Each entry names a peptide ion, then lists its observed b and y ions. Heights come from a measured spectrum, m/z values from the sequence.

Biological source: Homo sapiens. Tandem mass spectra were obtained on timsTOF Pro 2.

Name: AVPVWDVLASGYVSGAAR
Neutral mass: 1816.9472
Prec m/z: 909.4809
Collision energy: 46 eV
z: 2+
m/z | I | annotation
268.166 | 960 | b3
374.215 | 416 | y4
461.247 | 420 | y5
560.315 | 300 | y6
668.340 | 300 | b6
723.378 | 380 | y7
767.409 | 492 | b7
780.400 | 780 | y8
867.432 | 228 | y9
880.493 | 208 | b8
938.469 | 1000 | y10
951.530 | 348 | b9
1051.553 | 548 | y11
1150.621 | 384 | y12
1258.647 | 88 | b12
1265.648 | 196 | y13
1451.728 | 176 | y14
1550.796 | 144 | y15
//

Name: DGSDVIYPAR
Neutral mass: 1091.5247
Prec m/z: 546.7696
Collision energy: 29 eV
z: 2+
m/z | I | annotation
343.209 | 765 | y3
375.115 | 441 | b4
474.183 | 240 | b5
506.272 | 1000 | y4
587.267 | 427 | b6
619.356 | 735 | y5
718.425 | 966 | y6
833.452 | 564 | y7
920.484 | 402 | y8
//

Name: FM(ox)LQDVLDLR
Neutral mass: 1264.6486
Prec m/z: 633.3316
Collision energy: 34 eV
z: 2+
m/z | I | annotation
288.203 | 408 | y2
295.111 | 439 | b2
403.230 | 417 | y3
408.195 | 330 | b3
516.314 | 346 | y4
536.254 | 223 | b4
615.382 | 161 | y5
730.409 | 493 | y6
750.349 | 310 | b6
858.468 | 634 | y7
971.552 | 1000 | y8
978.460 | 177 | b8
1118.587 | 186 | y9
//

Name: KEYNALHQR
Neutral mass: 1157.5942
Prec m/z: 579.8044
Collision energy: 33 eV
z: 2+
m/z | I | annotation
303.178 | 1000 | y2
421.208 | 705 | b3
553.320 | 678 | y4
624.358 | 658 | y5
901.464 | 322 | y7
1030.506 | 564 | y8
//

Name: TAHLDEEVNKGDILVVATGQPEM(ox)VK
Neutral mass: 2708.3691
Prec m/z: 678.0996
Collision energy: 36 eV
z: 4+
m/z | I | annotation
310.151 | 257 | b3
310.160 | 383 | y5^2
393.217 | 373 | y3
522.259 | 252 | y4
619.312 | 236 | y5
655.305 | 344 | b12^2
711.847 | 1000 | b13^2
747.371 | 254 | y6
768.389 | 427 | b14^2
796.347 | 172 | b7
804.392 | 270 | y7
817.923 | 586 | b15^2
867.457 | 573 | b16^2
895.416 | 208 | b8
905.440 | 311 | y8
976.477 | 129 | y9
1009.458 | 437 | b9
1075.545 | 280 | y10
1194.575 | 288 | b11
1422.686 | 231 | b13
//

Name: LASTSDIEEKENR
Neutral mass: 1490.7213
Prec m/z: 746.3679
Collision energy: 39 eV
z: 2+
m/z | I | annotation
575.267 | 589 | b6
675.342 | 1000 | y5
804.385 | 609 | y6
917.469 | 609 | y7
1032.496 | 568 | y8
1119.528 | 712 | y9
1307.607 | 623 | y11
//